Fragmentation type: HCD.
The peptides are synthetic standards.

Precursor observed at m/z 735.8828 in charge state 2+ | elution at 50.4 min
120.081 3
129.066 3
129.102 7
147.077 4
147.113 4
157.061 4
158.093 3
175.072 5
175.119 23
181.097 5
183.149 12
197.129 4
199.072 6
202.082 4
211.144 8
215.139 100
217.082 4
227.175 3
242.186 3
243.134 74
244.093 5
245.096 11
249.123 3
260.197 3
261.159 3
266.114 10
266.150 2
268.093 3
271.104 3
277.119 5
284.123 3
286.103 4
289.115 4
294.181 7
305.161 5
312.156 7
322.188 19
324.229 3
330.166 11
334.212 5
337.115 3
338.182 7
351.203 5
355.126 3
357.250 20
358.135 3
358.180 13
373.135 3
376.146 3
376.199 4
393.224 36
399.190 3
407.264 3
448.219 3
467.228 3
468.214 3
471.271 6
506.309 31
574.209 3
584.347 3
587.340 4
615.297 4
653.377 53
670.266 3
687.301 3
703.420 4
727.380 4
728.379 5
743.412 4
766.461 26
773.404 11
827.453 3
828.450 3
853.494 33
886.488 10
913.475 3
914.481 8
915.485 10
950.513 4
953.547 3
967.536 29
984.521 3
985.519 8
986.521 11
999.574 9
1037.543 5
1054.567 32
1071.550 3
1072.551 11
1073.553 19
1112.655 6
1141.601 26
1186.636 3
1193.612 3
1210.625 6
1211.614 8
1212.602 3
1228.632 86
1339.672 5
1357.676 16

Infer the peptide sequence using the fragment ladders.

The precursor ion (m/z 735.8828, charge 2+) has a neutral mass of 1469.751 Da.

y series read C-terminus first; origin at water plus a proton (19.018):
y1 175.119: +156.101 = R
y2 322.188: +147.069 = F
y3 393.224: +71.036 = A
y4 506.309: +113.085 = L/I
y5 653.377: +147.068 = F
y6 766.461: +113.084 = L/I
y7 853.494: +87.033 = S
y8 967.536: +114.042 = N
y9 1054.567: +87.031 = S
y10 1141.601: +87.034 = S
y11 1228.632: +87.031 = S
y12 1357.676: +129.044 = E
Subtract the last y ion from the whole peptide (MH+): 113.08 = L/I

For the b series, read from the N-terminus and start from a proton (1.007):
b2 243.134: +242.127 = a gap (could be E + L/I, or K + N, in either order)
b3 330.166: +87.032 = S

Answer: the peptide is IESSSNSLFLAFR, with calculated mass 1469.751 Da. Telling L from I takes more than these masses.

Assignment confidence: very high, 99%
Ion assignments: [(175.12, "y1+ +R"), (322.19, "y2+ +F"), (393.22, "y3+ +A"), (506.31, "y4+ +L"), (653.38, "y5+ +F"), (766.46, "y6+ +L"), (853.49, "y7+ +S"), (967.54, "y8+ +N"), (1054.57, "y9+ +S"), (1141.60, "y10+ +S"), (1228.63, "y11+ +S"), (1357.68, "y12+ +E"), (243.13, "b2+ +IE"), (330.17, "b3+ +S"), (158.09, "y1-NH3+"), (305.16, "y2-NH3+"), (376.20, "y3-NH3+"), (950.51, "y8-NH3+"), (1037.54, "y9-NH3+"), (1210.63, "y11-H2O+"), (1211.61, "y11-NH3+"), (1339.67, "y12-H2O+"), (312.16, "b3-H2O+"), (399.19, "b4-H2O+"), (687.30, "b7-H2O+"), (215.14, "a2+"), (147.08, "internal SS-CO"), (157.06, "internal SS-H2O"), (175.07, "internal SS"), (199.07, "internal ES-H2O"), (202.08, "internal SN"), (217.08, "internal ES"), (261.16, "internal LF"), (271.10, "internal SSN-H2O"), (289.12, "internal SSN"), (376.15, "internal SSSN"), (120.08, "imm F")]
Likely co-fragmented peptide: EGPLSASVLFEYR, 2+, precursor 734.38. Ions: b3+ 284.12, y2+ 338.18, y3+ 467.23, y5+ 727.38, y7+ 913.48, y8+ 984.52, y9+ 1071.55